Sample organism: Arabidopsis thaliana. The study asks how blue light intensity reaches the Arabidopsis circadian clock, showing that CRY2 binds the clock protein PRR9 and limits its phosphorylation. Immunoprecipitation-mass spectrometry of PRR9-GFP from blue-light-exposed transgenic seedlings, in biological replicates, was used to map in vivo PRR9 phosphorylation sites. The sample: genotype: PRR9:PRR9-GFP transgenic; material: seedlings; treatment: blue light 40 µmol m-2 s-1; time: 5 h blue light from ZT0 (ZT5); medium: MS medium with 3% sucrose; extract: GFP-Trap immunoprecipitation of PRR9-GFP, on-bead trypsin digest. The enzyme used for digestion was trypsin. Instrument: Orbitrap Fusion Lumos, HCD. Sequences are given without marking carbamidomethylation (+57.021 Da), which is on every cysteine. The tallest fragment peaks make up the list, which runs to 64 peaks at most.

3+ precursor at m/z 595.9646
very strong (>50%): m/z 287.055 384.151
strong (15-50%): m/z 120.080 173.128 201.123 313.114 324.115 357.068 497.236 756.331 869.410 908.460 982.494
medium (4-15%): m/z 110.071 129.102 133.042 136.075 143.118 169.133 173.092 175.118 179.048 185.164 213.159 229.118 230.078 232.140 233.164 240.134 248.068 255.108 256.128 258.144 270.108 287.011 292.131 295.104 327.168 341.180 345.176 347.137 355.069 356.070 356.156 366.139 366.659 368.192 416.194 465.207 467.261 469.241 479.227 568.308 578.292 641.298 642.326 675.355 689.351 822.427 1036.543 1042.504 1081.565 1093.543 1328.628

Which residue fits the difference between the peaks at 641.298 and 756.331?
Spacing 115.033 -> aspartate (D), residue mass 115.027.

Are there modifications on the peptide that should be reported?
No.

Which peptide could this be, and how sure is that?
SLSGISCVIIDEAHER (confidence 98%)

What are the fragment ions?
175.118 y1, 641.298 y5, 756.331 y6, 869.410 y7, 982.494 y8, 1081.565 y9, 1328.628 y11, 201.123 b2, 345.176 b4, 327.168 b4-H2O, 173.128 a2, 240.134 int(LSG-H2O), 258.144 int(LSG), 347.137 int(SCV), 110.071 Imm-H, 133.042 Imm-C(cam)

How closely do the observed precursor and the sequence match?
The calculated m/z is 595.9648, so the error is -0.4 ppm.

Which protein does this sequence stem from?
ATP-dependent RNA helicase DEAH11, chloroplastic (At4g01020, P0CE10), residues 414 to 429 (not unique: other genes encoding it, 7).

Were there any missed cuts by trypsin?
There are none.